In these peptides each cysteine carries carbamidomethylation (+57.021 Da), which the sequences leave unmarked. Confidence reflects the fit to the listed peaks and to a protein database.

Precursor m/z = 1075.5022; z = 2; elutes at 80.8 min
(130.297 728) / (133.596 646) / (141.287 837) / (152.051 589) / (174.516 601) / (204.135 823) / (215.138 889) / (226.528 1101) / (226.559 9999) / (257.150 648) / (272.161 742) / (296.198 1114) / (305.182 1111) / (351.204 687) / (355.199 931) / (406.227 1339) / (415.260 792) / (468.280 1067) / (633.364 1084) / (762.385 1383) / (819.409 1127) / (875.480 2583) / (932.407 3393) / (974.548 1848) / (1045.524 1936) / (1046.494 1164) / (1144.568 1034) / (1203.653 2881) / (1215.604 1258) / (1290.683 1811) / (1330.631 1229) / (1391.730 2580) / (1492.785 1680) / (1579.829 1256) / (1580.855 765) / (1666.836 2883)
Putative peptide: EDPNGPPLDAVLPCEQGWR, very likely, 90%
PTMs: only the fixed ones | Intensity explained: 14% | Backbone bonds with an ion: 5 of 18 | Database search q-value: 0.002 | Protein match: Pyruvate carboxylase (FOMPIDRAFT_1023509, S8FHS0)
Peak identities:
(130.297 728) ? / (133.596 646) ? / (141.287 837) ? / (152.051 589) ? / (174.516 601) ? / (204.135 823) ? / (215.138 889) ? / (226.528 1101) ? / (226.559 9999) ? / (257.150 648) ? / (272.161 742) ? / (296.198 1114) ? / (305.182 1111) ? / (351.204 687) ? / (355.199 931) ? / (406.227 1339) ? / (415.260 792) ? / (468.280 1067) ? / (633.364 1084) ? / (762.385 1383) ? / (819.409 1127) y14++ / (875.480 2583) ? / (932.407 3393) y7 / (974.548 1848) ? / (1045.524 1936) ? / (1046.494 1164) ? / (1144.568 1034) y9 / (1203.653 2881) ? / (1215.604 1258) y10 / (1290.683 1811) ? / (1330.631 1229) y11 / (1391.730 2580) ? / (1492.785 1680) ? / (1579.829 1256) ? / (1580.855 765) ? / (1666.836 2883) ?

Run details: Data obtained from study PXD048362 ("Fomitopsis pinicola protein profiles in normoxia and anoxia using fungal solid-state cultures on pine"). Species: Fomitopsis pinicola. Protein digestion was performed with trypsin. Spectra from Orbitrap Exploris 480.